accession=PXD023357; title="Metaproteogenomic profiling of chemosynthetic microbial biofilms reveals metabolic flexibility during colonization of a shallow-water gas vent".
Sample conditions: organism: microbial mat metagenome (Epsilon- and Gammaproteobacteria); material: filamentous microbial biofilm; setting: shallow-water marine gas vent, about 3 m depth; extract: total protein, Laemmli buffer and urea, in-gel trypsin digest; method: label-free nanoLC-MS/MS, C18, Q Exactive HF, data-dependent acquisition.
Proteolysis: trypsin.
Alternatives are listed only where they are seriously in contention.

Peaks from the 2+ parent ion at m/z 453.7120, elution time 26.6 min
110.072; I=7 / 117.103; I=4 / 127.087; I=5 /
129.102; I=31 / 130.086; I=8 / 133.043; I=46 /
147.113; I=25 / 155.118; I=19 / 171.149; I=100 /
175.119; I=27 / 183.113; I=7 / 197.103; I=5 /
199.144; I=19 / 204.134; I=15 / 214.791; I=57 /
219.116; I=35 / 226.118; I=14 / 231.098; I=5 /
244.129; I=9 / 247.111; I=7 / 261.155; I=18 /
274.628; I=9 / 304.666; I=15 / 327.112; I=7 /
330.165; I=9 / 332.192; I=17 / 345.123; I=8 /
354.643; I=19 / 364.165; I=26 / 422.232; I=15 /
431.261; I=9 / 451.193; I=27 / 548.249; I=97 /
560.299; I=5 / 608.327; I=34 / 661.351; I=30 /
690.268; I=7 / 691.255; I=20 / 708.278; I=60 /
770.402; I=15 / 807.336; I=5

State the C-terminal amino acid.
K = lysine.

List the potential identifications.
VVC(cam)PSC(cam)GK, 0.99

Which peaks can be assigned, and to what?
m/z 147.11: y1
m/z 204.13: y2
m/z 364.17: y3
m/z 451.19: y4
m/z 548.25: y5
m/z 274.63: y5^2
m/z 708.28: y6
m/z 354.64: y6^2
m/z 199.14: b2
m/z 129.10: y1-H2O
m/z 130.09: y1-NH3
m/z 690.27: y6-H2O
m/z 691.26: y6-NH3
m/z 171.15: a2
m/z 327.11: int(C(cam)PS-H2O)
m/z 345.12: int(C(cam)PS)
m/z 133.04: Imm-C(cam)

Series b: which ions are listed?
b2.

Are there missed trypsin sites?
Zero.

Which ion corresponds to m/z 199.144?
m/z 199.144 represents b2, namely the first 2 residues (VV), charge 1+.